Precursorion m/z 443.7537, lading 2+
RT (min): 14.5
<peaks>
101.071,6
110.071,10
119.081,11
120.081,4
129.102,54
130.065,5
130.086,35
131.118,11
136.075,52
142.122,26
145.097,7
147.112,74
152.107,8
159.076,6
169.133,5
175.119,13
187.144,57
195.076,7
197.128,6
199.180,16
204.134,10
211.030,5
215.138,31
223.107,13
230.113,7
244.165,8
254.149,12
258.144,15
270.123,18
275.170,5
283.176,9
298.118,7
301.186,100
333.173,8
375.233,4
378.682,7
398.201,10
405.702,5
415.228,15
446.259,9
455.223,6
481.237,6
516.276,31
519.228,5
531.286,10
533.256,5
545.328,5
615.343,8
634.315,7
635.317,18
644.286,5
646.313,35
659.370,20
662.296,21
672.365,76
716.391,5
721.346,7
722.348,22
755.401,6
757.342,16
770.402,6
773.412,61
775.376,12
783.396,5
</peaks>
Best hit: ITGVTNPGK
Reliability: 0.99
Modifications: none
Calculated mass: 885.4920 Da
Matched intensity: 56%
Bond coverage: 8 of 8
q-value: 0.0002
Precursor neutral mass: 885.493 Da
Fragment ions: y1+ at 147.112 | y2+ at 204.134 | y3+ at 301.186 | y4+ at 415.228 | y5+ at 516.276 | y6+ at 615.343 | y7+ at 672.365 | y8+ at 773.412 | b2+ at 215.138 | y1-H2O+ at 129.102 | y1-NH3+ at 130.086 | y3-H2O+ at 283.176 | y4-NH3+ at 398.201 | y8-H2O+ at 755.401 | b2-H2O+ at 197.128 | b3-H2O+ at 254.149 | a2+ at 187.144 | a3+ at 244.165 | int(TG) at 159.076 | int(TGV) at 258.144

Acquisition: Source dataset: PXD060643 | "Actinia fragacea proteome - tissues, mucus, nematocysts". Sample species: Actinia fragacea. Peptides were produced with trypsin as the protease. Spectrometer: Q Exactive HF.